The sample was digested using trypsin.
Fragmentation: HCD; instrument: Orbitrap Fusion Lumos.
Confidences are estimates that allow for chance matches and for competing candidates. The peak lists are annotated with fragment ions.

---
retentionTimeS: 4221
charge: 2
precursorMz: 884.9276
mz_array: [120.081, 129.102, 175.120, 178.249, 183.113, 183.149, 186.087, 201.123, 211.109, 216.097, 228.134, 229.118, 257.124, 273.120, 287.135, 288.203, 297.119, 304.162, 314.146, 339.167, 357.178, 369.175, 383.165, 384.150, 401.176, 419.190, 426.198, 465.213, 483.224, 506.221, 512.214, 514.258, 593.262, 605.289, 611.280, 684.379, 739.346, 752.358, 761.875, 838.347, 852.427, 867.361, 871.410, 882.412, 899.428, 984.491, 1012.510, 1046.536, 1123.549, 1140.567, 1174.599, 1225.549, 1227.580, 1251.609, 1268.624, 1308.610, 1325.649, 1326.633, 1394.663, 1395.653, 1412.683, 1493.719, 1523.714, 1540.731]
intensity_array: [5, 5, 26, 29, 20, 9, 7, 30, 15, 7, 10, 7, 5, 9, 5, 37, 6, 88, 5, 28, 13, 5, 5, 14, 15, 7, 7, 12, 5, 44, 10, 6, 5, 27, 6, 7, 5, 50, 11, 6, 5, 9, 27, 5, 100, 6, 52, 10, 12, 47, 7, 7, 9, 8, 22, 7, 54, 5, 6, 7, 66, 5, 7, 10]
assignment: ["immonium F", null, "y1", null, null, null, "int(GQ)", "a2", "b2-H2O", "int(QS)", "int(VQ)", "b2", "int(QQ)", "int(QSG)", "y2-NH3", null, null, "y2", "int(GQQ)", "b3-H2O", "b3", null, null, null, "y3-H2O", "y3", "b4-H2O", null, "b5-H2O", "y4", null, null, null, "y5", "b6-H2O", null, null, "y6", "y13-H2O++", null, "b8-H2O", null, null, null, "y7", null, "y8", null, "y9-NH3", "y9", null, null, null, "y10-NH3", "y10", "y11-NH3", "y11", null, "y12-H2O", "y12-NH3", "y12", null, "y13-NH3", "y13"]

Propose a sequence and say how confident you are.
#1 EVQSGQQIFFVSDER 0.99

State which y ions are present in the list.
y1, y2, y3, y4, y5, y6, y7, y8, y9, y10, y11, y12 and y13.

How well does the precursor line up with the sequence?
Error -1.2 ppm vs. calculated m/z 884.9287.

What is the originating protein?
DNA methylase N-4/N-6 (Moth_0639, Q2RKS2), residues 692 to 706.

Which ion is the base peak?
That's y7 at m/z 899.428, in other words the last 7 residues (FFVSDER), charge 1+.